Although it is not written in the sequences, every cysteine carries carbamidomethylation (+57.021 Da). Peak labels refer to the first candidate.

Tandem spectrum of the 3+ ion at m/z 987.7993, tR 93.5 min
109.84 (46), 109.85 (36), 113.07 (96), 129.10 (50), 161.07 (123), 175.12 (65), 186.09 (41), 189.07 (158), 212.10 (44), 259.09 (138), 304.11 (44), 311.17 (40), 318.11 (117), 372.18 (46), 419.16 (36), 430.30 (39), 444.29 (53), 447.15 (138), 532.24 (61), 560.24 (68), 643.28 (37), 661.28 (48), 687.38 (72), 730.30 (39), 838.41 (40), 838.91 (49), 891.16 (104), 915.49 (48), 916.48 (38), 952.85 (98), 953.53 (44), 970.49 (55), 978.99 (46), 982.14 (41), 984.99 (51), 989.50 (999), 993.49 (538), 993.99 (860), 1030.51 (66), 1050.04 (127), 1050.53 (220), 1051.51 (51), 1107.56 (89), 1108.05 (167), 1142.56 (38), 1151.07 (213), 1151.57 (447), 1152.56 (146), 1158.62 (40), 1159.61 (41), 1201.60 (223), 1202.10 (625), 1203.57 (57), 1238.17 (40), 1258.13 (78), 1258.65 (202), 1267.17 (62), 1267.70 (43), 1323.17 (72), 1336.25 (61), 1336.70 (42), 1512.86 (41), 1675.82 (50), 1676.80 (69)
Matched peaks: y1 at 175.12, y4 at 444.29, y6 at 687.38, y8 at 915.49, y9 at 1030.51, y10 at 1158.62, y15 at 1675.82, y15++ at 838.41, y18++ at 993.49, y19++ at 1050.04, y20++ at 1107.56, y21++ at 1151.07, y22++ at 1201.60, y23++ at 1258.13, b2 at 189.07, b3 at 318.11, b4 at 447.15, b5 at 560.24, b6 at 661.28, y18-NH3++ at 984.99, y21-NH3++ at 1142.56, b6-H2O at 643.28, b7-H2O at 730.30, a2 at 161.07, a4 at 419.16, a5 at 532.24, precursor-NH3+++ at 982.14, internal TSD at 304.11, internal PNV at 311.17, internal EEL at 372.18, y15++ 13C at 838.91, y18++ 13C at 993.99, y19++ 13C at 1050.53, y21++ 13C at 1151.57, y10 13C at 1159.61, y22++ 13C at 1202.10, y23++ 13C at 1258.65
Leading candidate: GMEELTSDIPNVSEEATKDLDENGIVR (prob. 99%)
Mods: none | Molecular formula: C122H201N33O50S | Calculated mass: 2960.3921 Da | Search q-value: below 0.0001 | Observed mass: 2960.376 Da

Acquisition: enzyme=trypsin. The instrument in this experiment was Orbitrap Exploris 480; ions were fragmented by HCD.